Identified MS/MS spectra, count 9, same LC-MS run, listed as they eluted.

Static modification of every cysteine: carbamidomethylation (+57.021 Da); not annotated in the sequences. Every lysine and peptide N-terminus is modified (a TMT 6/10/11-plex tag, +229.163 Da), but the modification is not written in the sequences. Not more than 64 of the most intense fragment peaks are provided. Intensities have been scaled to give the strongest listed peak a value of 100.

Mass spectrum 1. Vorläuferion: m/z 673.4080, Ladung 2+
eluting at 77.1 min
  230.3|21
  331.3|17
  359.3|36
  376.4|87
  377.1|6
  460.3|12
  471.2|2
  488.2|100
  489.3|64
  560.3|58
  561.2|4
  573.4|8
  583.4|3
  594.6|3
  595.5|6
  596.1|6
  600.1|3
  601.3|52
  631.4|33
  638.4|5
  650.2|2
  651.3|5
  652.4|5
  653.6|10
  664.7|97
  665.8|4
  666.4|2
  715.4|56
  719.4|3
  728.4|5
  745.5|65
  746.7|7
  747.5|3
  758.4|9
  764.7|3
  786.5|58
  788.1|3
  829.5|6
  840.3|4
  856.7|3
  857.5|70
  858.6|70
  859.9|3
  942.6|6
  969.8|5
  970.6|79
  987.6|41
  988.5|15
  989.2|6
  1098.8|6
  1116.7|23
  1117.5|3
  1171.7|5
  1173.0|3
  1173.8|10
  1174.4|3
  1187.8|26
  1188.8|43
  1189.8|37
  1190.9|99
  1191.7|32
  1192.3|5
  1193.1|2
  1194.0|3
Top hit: EEINAAIK
Match probability: 99%
Mods: only the fixed ones | Chemical formula: C54[13C]8H106N12[15N]2O18 | Bonds covered: 7 of 7 | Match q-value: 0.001 | Protein match: Glyceraldehyde-3-phosphate dehydrogenase (GAPDH3, A0SNX1) | Stretches of unproven order: none
Matched peaks:
- 331.3: a1
- 359.3: b1
- 376.4: y1
- 460.3: a2
- 488.2: b2
- 560.3: y3
- 561.2: y3 13C
- 573.4: a3
- 583.4: b3-H2O
- 601.3: b3
- 631.4: y4
- 664.7: parent-H2O++
- 715.4: b4
- 745.5: y5
- 746.7: y5 13C
- 758.4: a5
- 786.5: b5
- 829.5: a6
- 857.5: b6
- 858.6: y6
- 942.6: a7
- 970.6: b7
- 987.6: y7
- 988.5: y7 13C

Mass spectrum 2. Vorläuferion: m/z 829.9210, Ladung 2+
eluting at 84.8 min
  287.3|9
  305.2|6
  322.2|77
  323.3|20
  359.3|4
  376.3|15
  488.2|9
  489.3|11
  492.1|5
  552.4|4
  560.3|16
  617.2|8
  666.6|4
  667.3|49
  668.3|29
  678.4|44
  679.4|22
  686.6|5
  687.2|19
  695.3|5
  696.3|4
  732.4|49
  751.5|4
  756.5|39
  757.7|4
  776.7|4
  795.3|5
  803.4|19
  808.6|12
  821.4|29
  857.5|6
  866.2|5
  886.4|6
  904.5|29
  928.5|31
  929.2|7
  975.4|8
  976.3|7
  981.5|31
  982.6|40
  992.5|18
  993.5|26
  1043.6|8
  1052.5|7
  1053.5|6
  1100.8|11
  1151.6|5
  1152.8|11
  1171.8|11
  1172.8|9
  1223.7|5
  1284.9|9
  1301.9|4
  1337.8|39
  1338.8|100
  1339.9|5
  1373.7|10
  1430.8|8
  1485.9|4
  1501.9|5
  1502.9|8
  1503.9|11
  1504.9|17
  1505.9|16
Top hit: GPPADQADAVADFR
Match probability: 99%
Mods: only the fixed ones | Chemical formula: C69[13C]4H112N19[15N]O24 | Bonds covered: 8 of 13 | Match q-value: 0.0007 | Protein match: Nucleolar RNA-associated family protein (PAPYR_12486, A0ABQ8U1U5) | Stretches of unproven order: P2-A4, A7-D8, A11-D12, F13-R14
Matched peaks:
- 287.3: b1
- 305.2: y2-NH3
- 322.2: y2
- 552.4: b4
- 667.3: b5
- 678.4: y6
- 679.4: y6 13C
- 795.3: b6
- 975.4: y9-NH3
- 981.5: b8
- 992.5: y9
- 1052.5: b9
- 1151.6: b10
- 1337.8: b12

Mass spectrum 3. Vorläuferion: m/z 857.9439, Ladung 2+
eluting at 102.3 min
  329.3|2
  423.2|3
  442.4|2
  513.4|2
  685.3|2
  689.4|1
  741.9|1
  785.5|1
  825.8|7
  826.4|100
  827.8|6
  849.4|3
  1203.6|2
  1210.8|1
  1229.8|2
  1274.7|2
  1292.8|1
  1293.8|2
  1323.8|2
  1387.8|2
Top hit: VIAGFM[+15.9949]AQGGDFTR
Match probability: 90%
Mods: oxidation on M6 | Chemical formula: C73[13C]4H120N19[15N]O22S | Bonds covered: 4 of 13 | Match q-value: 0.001 | Protein match: Peptidyl-prolyl cis-trans isomerase (PAPYR_35, A0ABQ8UZP7) | Stretches of unproven order: G4-D11, F12-R14
Matched peaks:
- 329.3: b1
- 423.2: y3
- 442.4: b2
- 513.4: b3
- 1274.7: b11-H2O
- 1292.8: b11

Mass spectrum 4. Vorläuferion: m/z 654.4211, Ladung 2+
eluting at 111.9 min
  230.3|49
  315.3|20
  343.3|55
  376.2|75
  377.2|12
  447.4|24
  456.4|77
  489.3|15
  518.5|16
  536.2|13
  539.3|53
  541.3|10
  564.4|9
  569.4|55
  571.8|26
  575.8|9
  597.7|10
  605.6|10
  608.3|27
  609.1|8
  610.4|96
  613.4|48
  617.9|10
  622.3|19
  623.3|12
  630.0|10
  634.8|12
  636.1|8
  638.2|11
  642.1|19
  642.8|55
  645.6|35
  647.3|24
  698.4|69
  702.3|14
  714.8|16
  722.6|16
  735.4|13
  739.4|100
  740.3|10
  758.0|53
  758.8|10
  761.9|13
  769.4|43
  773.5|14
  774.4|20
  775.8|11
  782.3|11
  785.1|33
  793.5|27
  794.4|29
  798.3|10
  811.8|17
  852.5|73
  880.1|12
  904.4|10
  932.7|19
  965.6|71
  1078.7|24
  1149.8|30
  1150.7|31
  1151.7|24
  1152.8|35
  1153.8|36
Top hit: LLLEAYK
Match probability: 99%
Mods: only the fixed ones | Chemical formula: C57[13C]8H108N10[15N]2O15 | Bonds covered: 6 of 6 | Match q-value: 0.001 | Protein match: Vacuolar protein sorting-associated protein 13a (PAPYR_9288, A0ABQ8UEC9) | Stretches of unproven order: none
Matched peaks:
- 315.3: a1
- 343.3: b1
- 376.2: y1
- 377.2: y1 13C
- 456.4: b2
- 539.3: y2
- 569.4: b3
- 610.4: y3
- 645.6: parent-H2O++
- 698.4: b4
- 739.4: y4
- 740.3: y4 13C
- 769.4: b5
- 852.5: y5
- 965.6: y6

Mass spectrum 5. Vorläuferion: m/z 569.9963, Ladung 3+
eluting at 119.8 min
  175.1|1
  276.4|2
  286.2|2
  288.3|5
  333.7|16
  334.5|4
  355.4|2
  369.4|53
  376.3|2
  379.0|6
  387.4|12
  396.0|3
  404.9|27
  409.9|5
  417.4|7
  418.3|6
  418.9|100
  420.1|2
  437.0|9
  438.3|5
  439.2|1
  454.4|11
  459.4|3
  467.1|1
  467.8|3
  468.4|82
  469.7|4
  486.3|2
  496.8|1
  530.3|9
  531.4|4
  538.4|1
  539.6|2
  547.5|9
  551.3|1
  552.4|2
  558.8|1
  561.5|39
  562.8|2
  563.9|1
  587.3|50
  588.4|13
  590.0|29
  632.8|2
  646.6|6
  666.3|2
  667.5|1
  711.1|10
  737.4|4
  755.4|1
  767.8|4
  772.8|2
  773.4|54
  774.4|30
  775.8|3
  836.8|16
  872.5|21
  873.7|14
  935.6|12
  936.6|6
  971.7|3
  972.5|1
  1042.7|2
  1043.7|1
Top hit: AHLDAVVWGLELR
Match probability: 99%
Mods: only the fixed ones | Chemical formula: C76[13C]4H127N20[15N]O20 | Bonds covered: 9 of 12 | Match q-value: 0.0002 | Protein match: Proteasome activator protein (PAPYR_2573, A0ABQ8UU96) | Stretches of unproven order: A1-H2, L3-D4, L12-R13
Matched peaks:
- 288.3: y2
- 333.7: b4++
- 369.4: b5++
- 387.4: y6++
- 417.4: y3
- 418.9: b6++
- 437.0: y7++
- 438.3: b2
- 439.2: b2 13C
- 459.4: b7-H2O++
- 468.4: b7++
- 530.3: y4
- 531.4: y4 13C
- 552.4: b8-H2O++
- 561.5: b8++
- 587.3: y5
- 588.4: y5 13C
- 590.0: b9++
- 646.6: b10++
- 666.3: b4
- 667.5: b4 13C
- 711.1: b11++
- 737.4: b5
- 773.4: y6
- 774.4: y6 13C
- 872.5: y7
- 873.7: y7 13C
- 935.6: b7
- 936.6: b7 13C
- 971.7: y8
- 972.5: y8 13C

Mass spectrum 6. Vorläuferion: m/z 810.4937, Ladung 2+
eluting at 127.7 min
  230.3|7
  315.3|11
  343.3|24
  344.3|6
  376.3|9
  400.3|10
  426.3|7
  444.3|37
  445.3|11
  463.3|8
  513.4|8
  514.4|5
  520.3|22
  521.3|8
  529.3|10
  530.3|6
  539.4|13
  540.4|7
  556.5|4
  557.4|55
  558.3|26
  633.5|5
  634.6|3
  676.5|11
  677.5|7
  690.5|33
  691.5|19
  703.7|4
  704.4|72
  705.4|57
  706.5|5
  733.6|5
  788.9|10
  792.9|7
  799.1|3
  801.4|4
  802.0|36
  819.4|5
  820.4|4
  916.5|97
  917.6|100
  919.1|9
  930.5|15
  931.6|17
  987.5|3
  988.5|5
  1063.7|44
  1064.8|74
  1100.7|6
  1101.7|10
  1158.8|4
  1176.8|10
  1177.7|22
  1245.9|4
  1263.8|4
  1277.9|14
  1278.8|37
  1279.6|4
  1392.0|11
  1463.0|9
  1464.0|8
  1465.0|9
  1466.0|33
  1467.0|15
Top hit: LTIFPEGLGSK
Match probability: 99%
Mods: only the fixed ones | Chemical formula: C70[13C]8H128N14[15N]2O20 | Bonds covered: 10 of 10 | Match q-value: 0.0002 | Protein match: HECT E3 ubiquitin ligase (PAPYR_11101, A0ABQ8U8Q8) | Stretches of unproven order: none
Matched peaks:
- 315.3: a1
- 343.3: b1
- 376.3: y1
- 426.3: b2-H2O
- 444.3: b2
- 445.3: b2 13C
- 463.3: y2
- 520.3: y3
- 521.3: y3 13C
- 529.3: a3
- 539.4: b3-H2O
- 557.4: b3
- 558.3: b3 13C
- 633.5: y4
- 676.5: a4
- 690.5: y5
- 691.5: y5 13C
- 704.4: b4
- 819.4: y6
- 916.5: y7
- 930.5: b6
- 987.5: b7
- 1063.7: y8
- 1100.7: b8
- 1158.8: y9-H2O
- 1176.8: y9
- 1277.9: y10

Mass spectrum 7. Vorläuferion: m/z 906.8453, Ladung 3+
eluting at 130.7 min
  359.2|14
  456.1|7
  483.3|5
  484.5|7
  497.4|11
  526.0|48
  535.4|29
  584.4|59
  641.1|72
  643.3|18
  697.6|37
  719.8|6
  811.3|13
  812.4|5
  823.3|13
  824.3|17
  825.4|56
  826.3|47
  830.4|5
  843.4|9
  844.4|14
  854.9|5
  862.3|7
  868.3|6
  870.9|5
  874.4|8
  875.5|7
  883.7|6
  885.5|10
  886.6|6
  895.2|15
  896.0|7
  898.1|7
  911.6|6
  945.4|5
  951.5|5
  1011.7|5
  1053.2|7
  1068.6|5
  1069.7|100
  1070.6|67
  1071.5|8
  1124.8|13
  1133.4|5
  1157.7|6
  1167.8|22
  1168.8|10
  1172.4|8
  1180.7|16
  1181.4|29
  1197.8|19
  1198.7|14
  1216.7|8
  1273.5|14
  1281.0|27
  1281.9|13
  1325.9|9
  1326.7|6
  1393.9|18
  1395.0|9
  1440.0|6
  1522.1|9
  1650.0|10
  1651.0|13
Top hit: LNADPAVTGVILQQPM[+15.9949]PQQIAIR
Match probability: 99%
Mods: oxidation on M16 | Chemical formula: C117[13C]4H205N32[15N]O35S | Bonds covered: 11 of 22 | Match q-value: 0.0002 | Protein match: Bifunctional protein FolD (PAPYR_2026, A0ABQ8UQM9) | Stretches of unproven order: L1-D4, P5-T8, P17-I20, A21-R23
Matched peaks:
- 359.2: y3
- 584.4: b10++
- 641.1: b11++
- 643.3: b4
- 697.6: b12++
- 825.4: y7
- 854.9: y15++
- 874.4: b15++
- 1011.7: b8
- 1068.6: b9
- 1069.7: y9
- 1070.6: y9 13C
- 1167.8: b10
- 1168.8: b10 13C
- 1180.7: b20++ or y10-NH3
- 1197.8: y10
- 1198.7: y10 13C
- 1281.0: b11
- 1281.9: b11 13C
- 1325.9: y11
- 1326.7: y11 13C
- 1393.9: b12
- 1395.0: b12 13C
- 1522.1: b13
- 1650.0: b14
- 1651.0: y14

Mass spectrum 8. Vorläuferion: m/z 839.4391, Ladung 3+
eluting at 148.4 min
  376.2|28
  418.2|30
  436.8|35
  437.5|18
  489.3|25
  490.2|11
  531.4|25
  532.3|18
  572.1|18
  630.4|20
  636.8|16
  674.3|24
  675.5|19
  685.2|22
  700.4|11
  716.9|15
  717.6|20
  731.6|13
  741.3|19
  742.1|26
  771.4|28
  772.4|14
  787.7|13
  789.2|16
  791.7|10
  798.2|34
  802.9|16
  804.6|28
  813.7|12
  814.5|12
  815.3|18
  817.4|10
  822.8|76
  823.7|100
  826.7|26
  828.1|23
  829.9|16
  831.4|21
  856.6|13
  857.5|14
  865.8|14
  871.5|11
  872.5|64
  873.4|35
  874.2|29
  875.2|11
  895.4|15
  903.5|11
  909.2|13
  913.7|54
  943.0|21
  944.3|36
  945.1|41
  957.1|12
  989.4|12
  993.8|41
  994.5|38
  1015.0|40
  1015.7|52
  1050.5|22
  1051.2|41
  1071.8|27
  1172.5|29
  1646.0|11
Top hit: ASIAQATPDPFDDTNIVIGWR
Match probability: 90%
Mods: only the fixed ones | Chemical formula: C110[13C]4H175N28[15N]O35 | Bonds covered: 8 of 20 | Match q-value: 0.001 | Protein match: Uncharacterized protein (PAPYR_13322, A0ABQ8U0H6) | Stretches of unproven order: A1-Q5, P8-D9, P10-T14, N15-I16, G19-R21
Matched peaks:
- 418.2: y3
- 436.8: b7++
- 531.4: y4
- 630.4: y5
- 700.4: b5
- 716.9: y12++
- 771.4: b6
- 772.4: b6 13C
- 822.8: y14++
- 857.5: y7
- 872.5: b7
- 909.2: y16++
- 944.3: b16++
- 993.8: b17++
- 1050.5: b18++

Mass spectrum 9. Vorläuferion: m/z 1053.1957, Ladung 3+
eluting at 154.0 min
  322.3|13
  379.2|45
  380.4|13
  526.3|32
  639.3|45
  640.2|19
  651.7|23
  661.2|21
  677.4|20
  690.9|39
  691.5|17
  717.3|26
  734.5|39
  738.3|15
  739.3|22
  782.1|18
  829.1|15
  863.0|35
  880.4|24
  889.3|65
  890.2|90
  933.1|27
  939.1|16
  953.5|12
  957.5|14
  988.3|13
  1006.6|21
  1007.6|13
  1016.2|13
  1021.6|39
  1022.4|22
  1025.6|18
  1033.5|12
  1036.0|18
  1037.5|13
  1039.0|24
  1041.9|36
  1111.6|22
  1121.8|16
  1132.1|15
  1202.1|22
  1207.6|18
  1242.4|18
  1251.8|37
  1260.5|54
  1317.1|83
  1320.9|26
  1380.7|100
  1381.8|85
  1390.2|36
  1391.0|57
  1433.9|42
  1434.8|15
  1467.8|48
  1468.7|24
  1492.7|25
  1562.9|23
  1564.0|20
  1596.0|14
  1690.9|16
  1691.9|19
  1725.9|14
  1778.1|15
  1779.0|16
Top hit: FGSGVGGSGAGGSLLEQSPTADEEVLFGFR
Match probability: 99%
Mods: only the fixed ones | Chemical formula: C136[13C]4H214N35[15N]O47 | Bonds covered: 15 of 29 | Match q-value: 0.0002 | Protein match: B box-type domain-containing protein (PAPYR_3762, A0ABQ8ULH0) | Stretches of unproven order: F1-V5, G7-A10, G11-S13, P19-A21, D22-E24
Matched peaks:
- 322.3: y2
- 379.2: y3
- 380.4: y3 13C
- 526.3: y4
- 639.3: y5
- 640.2: y5 13C
- 677.4: b5
- 690.9: y12++
- 717.3: b15++
- 734.5: b6
- 738.3: y6
- 782.1: b16++
- 863.0: y15++
- 880.4: b18-H2O++
- 889.3: b18++
- 1006.6: b10
- 1007.6: b10 13C
- 1111.6: y9
- 1207.6: b13
- 1260.5: b25++
- 1317.1: b26++
- 1380.7: y12
- 1381.8: y12 13C
- 1390.2: b27++
- 1433.9: b15
- 1434.8: b15 13C
- 1467.8: y13
- 1468.7: y13 13C
- 1492.7: b29++
- 1562.9: b16
- 1564.0: b16 13C
- 1596.0: y14
- 1690.9: b17
- 1691.9: b17 13C
- 1778.1: b18
- 1779.0: b18 13C

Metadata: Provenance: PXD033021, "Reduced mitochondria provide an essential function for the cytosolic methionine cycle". The sample was prepared from Paratrimastix pyriformis. The protease here was trypsin. Instrument and fragmentation method: Orbitrap Fusion, CID. Fragment m/z values are accurate only to about 0.5.